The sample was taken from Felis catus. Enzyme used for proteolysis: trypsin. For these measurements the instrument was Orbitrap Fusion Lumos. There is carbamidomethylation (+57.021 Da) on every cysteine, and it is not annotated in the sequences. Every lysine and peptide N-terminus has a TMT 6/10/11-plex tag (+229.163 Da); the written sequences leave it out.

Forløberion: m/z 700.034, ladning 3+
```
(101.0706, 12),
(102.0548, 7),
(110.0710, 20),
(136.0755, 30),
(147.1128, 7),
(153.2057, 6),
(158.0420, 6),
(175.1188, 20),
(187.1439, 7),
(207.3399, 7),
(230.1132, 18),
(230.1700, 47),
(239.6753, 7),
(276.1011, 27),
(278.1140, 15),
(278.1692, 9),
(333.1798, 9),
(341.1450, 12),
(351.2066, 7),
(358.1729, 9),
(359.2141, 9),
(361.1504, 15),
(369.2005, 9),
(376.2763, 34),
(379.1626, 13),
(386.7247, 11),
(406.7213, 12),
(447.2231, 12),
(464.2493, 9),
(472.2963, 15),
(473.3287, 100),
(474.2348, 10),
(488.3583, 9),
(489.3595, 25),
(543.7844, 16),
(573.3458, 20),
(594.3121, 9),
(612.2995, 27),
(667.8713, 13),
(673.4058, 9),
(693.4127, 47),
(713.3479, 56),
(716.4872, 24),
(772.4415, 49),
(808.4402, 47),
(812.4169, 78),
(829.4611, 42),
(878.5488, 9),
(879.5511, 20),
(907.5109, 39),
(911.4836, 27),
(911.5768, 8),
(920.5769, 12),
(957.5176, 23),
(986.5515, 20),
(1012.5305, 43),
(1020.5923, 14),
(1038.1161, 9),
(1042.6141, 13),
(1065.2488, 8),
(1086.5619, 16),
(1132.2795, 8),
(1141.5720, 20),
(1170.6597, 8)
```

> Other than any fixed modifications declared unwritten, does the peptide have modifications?
No reportable modification.

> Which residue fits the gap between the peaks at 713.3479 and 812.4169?
The peaks are 99.0690 apart, matching valine (V) with residue mass 99.0684.

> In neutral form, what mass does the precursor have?
2097.080 Da, from (m/z − 1.00728) × 3.

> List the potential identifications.
ELTQAGQETVVTGWGHR (prob. 0.99)

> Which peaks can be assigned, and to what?
m/z 101.07: immonium Q
m/z 102.05: immonium E
m/z 110.07: immonium H
m/z 175.12: y1
m/z 230.17: tag ion
m/z 358.17: int. TQAG
m/z 359.21: b1
m/z 369.20: y3
m/z 472.30: b2
m/z 573.35: b3
m/z 612.30: y5
m/z 713.35: y6
m/z 772.44: b5
m/z 812.42: y7
m/z 829.46: b6
m/z 911.48: y8
m/z 957.52: b7
m/z 1012.53: y9
m/z 1086.56: b8
m/z 1141.57: y10